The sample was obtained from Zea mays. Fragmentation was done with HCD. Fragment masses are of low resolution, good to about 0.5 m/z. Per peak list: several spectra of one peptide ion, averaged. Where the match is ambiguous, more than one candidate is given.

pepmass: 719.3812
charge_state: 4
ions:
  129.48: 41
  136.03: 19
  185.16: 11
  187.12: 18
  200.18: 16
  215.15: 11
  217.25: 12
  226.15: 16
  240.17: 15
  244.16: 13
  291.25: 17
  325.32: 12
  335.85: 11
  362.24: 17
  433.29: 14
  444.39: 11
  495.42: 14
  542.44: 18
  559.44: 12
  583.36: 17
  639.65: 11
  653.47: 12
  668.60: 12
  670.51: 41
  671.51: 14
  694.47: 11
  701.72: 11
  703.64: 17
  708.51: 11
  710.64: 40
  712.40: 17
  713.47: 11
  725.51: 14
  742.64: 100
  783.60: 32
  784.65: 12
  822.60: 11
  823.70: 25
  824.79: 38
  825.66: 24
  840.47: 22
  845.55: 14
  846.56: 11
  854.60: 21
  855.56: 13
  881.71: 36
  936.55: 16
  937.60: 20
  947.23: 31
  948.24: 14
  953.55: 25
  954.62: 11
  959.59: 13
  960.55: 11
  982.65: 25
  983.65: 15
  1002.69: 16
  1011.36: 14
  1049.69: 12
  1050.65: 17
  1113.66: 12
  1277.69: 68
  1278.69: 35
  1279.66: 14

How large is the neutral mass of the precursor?
Using (m/z − 1.00728) × 4, the mass is 2873.496 Da.

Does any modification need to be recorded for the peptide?
Nope.

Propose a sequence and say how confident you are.
KLTQAQLAQMINEKPQVIQEYESGK, 99%

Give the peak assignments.
136.03 = immonium Y, 291.25 = y3, 325.32 = b3-H2O, 335.85 = b6 2+, 542.44 = b5, 583.36 = y5, 639.65 = y11 2+, 653.47 = b6-NH3, 670.51 = b6, 671.51 = b6 isotope, 694.47 = y12-H2O 2+ or y6-H2O, 703.64 = y12 2+, 712.40 = y6, 783.60 = b7, 784.65 = b7 isotope, 824.79 = y14 2+, 840.47 = y7, 854.60 = b8, 855.56 = b8 isotope, 881.71 = y15 2+, 936.55 = y8-NH3, 947.23 = y16 2+, 953.55 = y8, 954.62 = y8 isotope, 982.65 = b9, 983.65 = b9 isotope, 1011.36 = y17 2+, 1113.66 = b10, 1277.69 = y11, 1278.69 = y11 isotope

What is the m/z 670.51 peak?
Peak m/z 670.51 -> b6: the first 6 residues (KLTQAQ), charge 1+.